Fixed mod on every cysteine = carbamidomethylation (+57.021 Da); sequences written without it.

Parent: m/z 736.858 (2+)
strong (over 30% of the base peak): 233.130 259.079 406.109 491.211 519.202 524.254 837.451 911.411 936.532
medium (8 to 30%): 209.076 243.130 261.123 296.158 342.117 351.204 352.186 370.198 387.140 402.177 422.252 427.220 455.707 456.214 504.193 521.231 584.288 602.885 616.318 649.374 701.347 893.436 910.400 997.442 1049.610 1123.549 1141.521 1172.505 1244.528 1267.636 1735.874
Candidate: EM(ox)M(ox)IVTSGAVAFGK [90%]
Calculated mass: 1471.7051 Da; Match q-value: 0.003
Peak identities: b2-H2O+ 259.079; y3+ 351.204; b3-H2O+ 406.109; y4+ 422.252; b4-H2O+ 519.202; y7+ 649.374; y9+ 837.451; y10+ 936.532; y11+ 1049.610

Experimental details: Species of origin: Xenopus laevis. The study asks which chromatin-bound and nuclear proteins interact with Polo-like kinase 1 during unperturbed DNA replication in Xenopus egg extracts. Sperm nuclei replicated in extract for 15 or 60 minutes were cross-linked, their chromatin was sheared, and it was immunoprecipitated with anti-Plk1 or pre-immune control serum before shotgun proteomics. Proteins were digested with trypsin. The data come from TripleTOF 4600.